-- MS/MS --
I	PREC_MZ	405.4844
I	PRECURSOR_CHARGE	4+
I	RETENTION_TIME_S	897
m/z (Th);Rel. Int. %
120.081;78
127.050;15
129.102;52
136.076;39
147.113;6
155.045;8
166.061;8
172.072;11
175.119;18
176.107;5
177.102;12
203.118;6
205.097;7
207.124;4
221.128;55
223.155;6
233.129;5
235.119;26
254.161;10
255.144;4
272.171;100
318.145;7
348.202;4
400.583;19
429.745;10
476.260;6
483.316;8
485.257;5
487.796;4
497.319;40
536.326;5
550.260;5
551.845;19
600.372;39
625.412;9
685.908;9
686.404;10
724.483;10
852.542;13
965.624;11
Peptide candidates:
* TFGNPHIQVKPRPK, probability 0.99
Mods: none
Formula: C74H119N23O18
Calculated mass: 1617.9103 Da
Precursor mass error: -1.1 ppm
Matched intensity: 65%
Bond coverage: 9 of 13
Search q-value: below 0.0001
Taxon: Caulobacter vibrioides
Observed mass: 1617.908 Da
Order not fixed by the main ion series: T1-F2, G3-N4, P11-P13
Assignments:
120.081	Imm-F
129.102	y1-H2O
147.113	y1
172.072	internal-GN
177.102	internal-FG-CO
205.097	internal-FG
207.124	internal-PH-CO
221.128	a2
235.119	internal-PH
254.161	internal-PR
348.202	internal-PHI
400.583	y10³⁺
476.260	internal-PHIQ
483.316	y8²⁺
497.319	y4
551.845	y9²⁺
600.372	y10²⁺
625.412	y5
685.908	y12²⁺
686.404	y12²⁺ M+1
724.483	y6
852.542	y7
965.624	y8

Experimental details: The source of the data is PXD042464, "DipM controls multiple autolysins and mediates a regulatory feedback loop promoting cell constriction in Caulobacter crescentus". Taxonomy: Caulobacter vibrioides. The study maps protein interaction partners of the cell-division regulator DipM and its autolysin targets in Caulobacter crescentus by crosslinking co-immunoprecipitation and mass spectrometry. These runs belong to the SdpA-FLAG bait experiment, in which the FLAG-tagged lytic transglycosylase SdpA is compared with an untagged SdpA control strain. For digestion, trypsin was used. Instrument: Q Exactive Plus, HCD.